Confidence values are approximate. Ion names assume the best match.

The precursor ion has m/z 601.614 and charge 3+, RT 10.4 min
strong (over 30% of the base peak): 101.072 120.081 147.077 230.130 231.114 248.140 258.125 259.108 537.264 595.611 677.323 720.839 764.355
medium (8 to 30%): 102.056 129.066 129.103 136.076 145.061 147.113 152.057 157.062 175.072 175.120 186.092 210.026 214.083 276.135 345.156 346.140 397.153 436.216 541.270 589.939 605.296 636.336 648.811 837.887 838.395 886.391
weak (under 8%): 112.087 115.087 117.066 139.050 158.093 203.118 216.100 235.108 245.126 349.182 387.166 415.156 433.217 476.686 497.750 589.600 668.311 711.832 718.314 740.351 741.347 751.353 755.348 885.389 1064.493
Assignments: 764.355 [y15++], 595.611 [precursor-H2O+++], 248.140 [a2], 120.081 [F immonium], 720.839 [y14++], 677.323 [y13++], 537.264 [y5], 101.072 [a1], 258.125 [b2-H2O], 147.077 [int SS-CO], 259.108 [b2-NH3], 175.120 [y1], 541.270 [y10++], 648.811 [y12++], 157.062 [int SS-H2O], 276.135 [b2], 346.140 [b3-NH3], 175.072 [int SS], 636.336 [y6], 838.395 [y16++ isotope], 436.216 [y4], 345.156 [b3-H2O], 837.887 [y16++], 605.296 [y11++], 145.061 [int SG], 755.348 [y15-H2O++], 751.353 [y7], 235.108 [int FS], 349.182 [y3], 158.093 [y1-NH3], 112.087 [R-NH3 immonium], 668.311 [y13-H2O++], 1064.493 [y10-NH3], 497.750 [y9++], 245.126 [y2-NH3], 216.100 [int SQ], 117.066 [int SG-CO], 711.832 [y14-H2O++]
ID: QFSSGSQSSRDVTSSSR
Reliability: almost certain
Could also be: none in contention
Formula: C70H115N25O31
Calculated mass: 1801.8191 Da
Share of listed intensity explained: 66%
Bonds covered: 14 of 16
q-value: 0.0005
Observed mass: 1801.820 Da

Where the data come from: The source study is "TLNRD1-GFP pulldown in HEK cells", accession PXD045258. The sample originates from Homo sapiens. Conditions of this sample: strain: HEK293T; material: cell lysate; genotype: transient expression of GFP-TLNRD1; treatment: GFP-TLNRD1 bait; medium: DMEM with 10% fetal bovine serum; extract: GFP-Trap pulldown. Proteolysis: trypsin. MS2 spectra: HCD, acquired on Orbitrap Fusion Lumos.